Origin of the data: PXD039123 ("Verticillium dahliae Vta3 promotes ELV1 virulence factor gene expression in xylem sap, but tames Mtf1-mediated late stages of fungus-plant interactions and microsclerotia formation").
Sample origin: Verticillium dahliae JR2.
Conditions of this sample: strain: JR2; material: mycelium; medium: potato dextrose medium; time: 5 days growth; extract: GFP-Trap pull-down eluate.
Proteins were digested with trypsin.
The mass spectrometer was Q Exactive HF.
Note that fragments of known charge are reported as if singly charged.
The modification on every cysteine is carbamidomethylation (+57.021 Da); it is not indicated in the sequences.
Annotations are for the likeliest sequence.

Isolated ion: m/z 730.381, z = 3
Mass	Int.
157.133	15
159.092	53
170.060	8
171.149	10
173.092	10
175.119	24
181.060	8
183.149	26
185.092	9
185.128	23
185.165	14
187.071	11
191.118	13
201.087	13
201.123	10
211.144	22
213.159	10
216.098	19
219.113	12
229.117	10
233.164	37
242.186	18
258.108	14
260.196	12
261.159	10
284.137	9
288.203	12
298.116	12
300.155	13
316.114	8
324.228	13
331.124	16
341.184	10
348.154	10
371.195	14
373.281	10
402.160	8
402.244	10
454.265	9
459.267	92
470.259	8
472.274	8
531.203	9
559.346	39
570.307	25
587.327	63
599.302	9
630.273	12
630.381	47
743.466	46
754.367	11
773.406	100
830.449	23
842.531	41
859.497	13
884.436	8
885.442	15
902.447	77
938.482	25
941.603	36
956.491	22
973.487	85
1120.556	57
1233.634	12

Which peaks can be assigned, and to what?
y1+ = 175.119; y2+ = 288.203; y3+ = 402.244; y4+ = 459.267; y5+ = 587.327; y6+ = 773.406; y7+ = 902.447; y8+ = 973.487; y9+ = 1120.556; y10+ = 1233.634; b2+ = 185.128; b5+ = 472.274; b10+ = 956.491; y5-NH3+ = 570.307; y7-H2O+ = 884.436; b5-H2O+ = 454.265; b10-H2O+ = 938.482; a2+ = 157.133; internal AE-CO = 173.092; internal VL-CO = 185.165; internal DA = 187.071; internal FA-CO = 191.118; internal AE = 201.087; internal TV = 201.123; internal VL = 213.159; internal FA = 219.113; internal LF-CO = 233.164; internal DAA = 258.108; internal LF = 261.159; internal FAE = 348.154; internal DAAL = 371.195; Imm-W = 159.092

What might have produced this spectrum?
IASTVLNDAALFAEWQGNLR
Confidence: near certain

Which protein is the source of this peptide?
Aspartate aminotransferase (BJF96_g9095, A0AA45AHJ9), residues 345 to 364 (not unique: other genes encoding it, 1).

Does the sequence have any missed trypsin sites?
The peptide contains none.

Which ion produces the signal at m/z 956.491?
m/z 956.491 is identified as b10+, representing the first 10 residues (IASTVLNDAA), charge 1+.

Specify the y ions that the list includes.
y1, y2, y3, y4, y5, y6, y7, y8, y9 and y10.